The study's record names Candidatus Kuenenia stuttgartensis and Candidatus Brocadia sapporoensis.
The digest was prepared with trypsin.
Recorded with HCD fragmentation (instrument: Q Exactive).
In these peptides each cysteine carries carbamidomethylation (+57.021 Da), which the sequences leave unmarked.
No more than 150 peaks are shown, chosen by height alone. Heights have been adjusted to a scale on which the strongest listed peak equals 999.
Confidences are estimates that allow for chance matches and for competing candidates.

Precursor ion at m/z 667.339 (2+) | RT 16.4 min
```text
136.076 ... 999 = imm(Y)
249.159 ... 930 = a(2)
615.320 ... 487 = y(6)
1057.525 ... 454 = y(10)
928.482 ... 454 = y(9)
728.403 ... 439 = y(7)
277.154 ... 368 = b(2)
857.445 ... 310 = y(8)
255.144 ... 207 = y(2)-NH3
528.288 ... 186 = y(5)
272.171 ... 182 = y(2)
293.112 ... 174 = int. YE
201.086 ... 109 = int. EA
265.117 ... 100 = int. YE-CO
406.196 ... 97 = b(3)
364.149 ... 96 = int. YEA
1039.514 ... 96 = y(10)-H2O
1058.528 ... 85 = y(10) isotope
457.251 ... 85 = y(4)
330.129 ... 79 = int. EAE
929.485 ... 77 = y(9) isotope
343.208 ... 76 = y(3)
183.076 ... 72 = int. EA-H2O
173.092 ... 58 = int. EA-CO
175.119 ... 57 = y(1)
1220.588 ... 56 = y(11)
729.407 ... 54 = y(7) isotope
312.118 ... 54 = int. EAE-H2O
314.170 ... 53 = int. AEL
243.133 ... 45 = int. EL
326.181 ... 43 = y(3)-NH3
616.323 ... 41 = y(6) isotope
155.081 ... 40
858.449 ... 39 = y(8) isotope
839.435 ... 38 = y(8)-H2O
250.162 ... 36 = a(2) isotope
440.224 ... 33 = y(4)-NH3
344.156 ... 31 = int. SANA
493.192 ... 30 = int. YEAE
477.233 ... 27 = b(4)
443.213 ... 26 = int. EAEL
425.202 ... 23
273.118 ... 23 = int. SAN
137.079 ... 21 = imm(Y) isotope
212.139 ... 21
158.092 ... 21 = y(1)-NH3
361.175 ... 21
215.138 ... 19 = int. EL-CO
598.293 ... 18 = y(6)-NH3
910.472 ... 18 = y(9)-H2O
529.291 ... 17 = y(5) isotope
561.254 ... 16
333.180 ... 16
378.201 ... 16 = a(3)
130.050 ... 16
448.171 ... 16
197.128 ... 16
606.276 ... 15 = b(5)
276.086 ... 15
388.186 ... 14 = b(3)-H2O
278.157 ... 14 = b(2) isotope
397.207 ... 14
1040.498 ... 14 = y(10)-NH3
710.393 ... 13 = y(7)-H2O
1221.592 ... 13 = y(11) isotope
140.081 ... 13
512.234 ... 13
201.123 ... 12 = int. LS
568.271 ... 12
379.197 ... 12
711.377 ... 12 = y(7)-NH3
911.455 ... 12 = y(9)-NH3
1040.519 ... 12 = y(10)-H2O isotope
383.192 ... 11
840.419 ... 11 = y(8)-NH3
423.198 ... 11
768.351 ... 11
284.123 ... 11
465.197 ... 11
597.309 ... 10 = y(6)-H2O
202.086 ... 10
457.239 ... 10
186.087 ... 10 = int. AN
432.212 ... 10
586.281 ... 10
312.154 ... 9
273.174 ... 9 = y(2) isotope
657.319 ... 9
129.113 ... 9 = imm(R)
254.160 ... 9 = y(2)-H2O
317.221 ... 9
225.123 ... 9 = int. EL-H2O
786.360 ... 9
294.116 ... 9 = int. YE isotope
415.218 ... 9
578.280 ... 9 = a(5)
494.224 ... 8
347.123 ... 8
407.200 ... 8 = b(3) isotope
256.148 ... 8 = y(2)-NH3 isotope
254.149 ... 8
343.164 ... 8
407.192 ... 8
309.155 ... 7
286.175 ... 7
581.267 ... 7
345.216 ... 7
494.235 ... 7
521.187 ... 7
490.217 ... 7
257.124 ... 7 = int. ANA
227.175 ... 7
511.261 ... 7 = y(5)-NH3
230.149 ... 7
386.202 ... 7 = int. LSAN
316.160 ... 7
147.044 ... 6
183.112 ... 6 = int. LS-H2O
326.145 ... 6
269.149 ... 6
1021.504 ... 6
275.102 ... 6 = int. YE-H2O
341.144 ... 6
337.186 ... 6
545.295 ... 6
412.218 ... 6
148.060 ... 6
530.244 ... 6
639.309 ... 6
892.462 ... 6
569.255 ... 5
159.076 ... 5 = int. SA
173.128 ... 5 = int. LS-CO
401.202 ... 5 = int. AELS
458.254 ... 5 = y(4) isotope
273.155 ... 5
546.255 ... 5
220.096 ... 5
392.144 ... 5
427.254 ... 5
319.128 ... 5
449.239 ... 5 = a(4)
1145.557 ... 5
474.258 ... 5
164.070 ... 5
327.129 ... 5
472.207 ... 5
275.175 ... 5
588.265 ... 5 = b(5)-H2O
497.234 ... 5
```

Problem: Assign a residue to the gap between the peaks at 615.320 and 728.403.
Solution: The difference is 113.083, which corresponds to leucine or isoleucine (L/I), residue mass 113.084.

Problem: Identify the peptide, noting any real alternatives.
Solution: LYEAELSANAPR
Estimated confidence: high, 99%

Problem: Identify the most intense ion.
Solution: Identity of m/z 136.076: imm(Y) - the immonium ion of tyrosine.

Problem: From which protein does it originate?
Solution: Hydrazine synthase subunit alpha (kuste2861, Q1Q0T2, Kuenenia stuttgartiensis), residues 749 to 760.